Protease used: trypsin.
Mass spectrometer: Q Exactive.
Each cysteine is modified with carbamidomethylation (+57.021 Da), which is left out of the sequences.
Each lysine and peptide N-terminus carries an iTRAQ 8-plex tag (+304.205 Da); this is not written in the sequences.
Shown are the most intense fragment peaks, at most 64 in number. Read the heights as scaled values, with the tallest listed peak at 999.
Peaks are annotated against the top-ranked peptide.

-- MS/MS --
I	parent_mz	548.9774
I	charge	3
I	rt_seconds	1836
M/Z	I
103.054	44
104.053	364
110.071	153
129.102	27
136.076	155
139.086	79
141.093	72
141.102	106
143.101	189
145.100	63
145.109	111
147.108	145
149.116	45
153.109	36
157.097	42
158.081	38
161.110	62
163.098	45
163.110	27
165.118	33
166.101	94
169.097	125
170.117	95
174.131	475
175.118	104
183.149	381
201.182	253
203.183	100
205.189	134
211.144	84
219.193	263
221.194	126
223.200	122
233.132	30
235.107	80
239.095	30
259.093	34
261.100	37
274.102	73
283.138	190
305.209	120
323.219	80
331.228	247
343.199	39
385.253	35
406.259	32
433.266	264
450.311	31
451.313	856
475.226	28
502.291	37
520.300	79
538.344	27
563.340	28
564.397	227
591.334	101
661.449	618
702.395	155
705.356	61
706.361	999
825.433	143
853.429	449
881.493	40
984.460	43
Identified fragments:
104.053  imm. M
183.149  internal-PL-CO
211.144  internal-PL
274.102  internal-SAD
305.209  tag ion
331.228  y3 2+
433.266  b1
451.313  y1
502.291  b2-H2O
520.300  b2
563.340  a3
564.397  y2
591.334  b3
661.449  y3
706.361  b4
825.433  a5
853.429  b5
984.460  b6
Peptide: QSADFMPLK
Est. probability: 0.99
Chemical formula: C60[13C]14H121N17[15N]2O20S | Calculated mass: 1643.9166 Da | Explained intensity: 54% | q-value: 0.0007 | Stretches of unproven order: none